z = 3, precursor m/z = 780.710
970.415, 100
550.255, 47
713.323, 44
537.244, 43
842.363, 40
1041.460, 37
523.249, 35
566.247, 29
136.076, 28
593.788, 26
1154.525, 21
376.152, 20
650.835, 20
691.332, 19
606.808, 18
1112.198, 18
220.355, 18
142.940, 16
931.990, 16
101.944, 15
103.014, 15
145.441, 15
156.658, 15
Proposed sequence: YKEEGHDTIILAGAEYGSGSSR
ID confidence: high, 90%
Molecular formula: C100H154N28O37
Theoretical neutral mass: 2339.1030 Da
Explained intensity: 59%
Backbone bonds with an ion: 7 of 21
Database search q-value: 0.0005
Precursor neutral mass: 2339.108 Da
Ions assigned: 713.323 [y7], 842.363 [y8], 970.415 [y10], 1041.460 [y11], 1154.525 [y12], 550.255 [b4], 537.244 [b9(2+)], 593.788 [b10(2+)], 136.076 [immonium Y]

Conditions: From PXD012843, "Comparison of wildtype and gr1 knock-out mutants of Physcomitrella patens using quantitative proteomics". Origin (species): Physcomitrium patens. Experimental condition: material: protonema; treatment: low light; mixed genotypes: wild type background (plastid roGFP2 sensor line) and gr1 knockout. Enzymatic digestion was performed using trypsin. Setup: Q Exactive, HCD.